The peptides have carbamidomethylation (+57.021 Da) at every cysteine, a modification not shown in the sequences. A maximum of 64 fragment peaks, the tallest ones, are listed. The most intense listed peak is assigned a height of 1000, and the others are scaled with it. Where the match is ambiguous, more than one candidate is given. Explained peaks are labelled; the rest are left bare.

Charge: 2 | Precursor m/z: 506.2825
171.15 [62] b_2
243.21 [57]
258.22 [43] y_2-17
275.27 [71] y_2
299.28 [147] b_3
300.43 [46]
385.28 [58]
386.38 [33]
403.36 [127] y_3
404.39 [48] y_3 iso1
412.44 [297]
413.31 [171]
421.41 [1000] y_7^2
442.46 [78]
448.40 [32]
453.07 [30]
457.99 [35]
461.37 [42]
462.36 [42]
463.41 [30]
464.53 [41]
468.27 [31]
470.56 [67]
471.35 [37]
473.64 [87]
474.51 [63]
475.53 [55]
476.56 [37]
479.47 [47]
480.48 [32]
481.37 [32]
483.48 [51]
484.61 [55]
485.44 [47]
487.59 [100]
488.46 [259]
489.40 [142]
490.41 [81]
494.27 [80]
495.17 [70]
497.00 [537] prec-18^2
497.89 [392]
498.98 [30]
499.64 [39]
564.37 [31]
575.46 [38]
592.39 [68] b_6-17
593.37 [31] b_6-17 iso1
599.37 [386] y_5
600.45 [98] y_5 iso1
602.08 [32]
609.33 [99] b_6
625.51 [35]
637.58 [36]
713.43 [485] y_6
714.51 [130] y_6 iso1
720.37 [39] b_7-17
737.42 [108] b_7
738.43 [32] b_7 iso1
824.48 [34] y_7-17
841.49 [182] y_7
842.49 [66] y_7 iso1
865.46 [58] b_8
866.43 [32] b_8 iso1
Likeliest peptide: AVQNPVQQK
Certainty: near certain, 99%
Also possible: none
Modified residues: none; Formula: C43H74N14O14; Monoisotopic mass: 1010.5509 Da; Matched intensity: 56%; Bond coverage: 6 of 8; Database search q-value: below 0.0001; Observed mass: 1010.550 Da

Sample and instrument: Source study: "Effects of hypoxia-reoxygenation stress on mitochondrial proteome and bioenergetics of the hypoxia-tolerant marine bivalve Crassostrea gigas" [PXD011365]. Source organism: Magallana gigas. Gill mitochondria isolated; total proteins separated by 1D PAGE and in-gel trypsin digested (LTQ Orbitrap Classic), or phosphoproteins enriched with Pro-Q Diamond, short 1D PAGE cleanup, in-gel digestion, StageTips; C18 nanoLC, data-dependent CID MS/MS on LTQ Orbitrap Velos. Sample conditions: material: gill mitochondria; extract: phosphoprotein-enriched mitochondrial proteins. The peptides result from digestion with trypsin. Expect fragment mass errors of up to 0.5 m/z.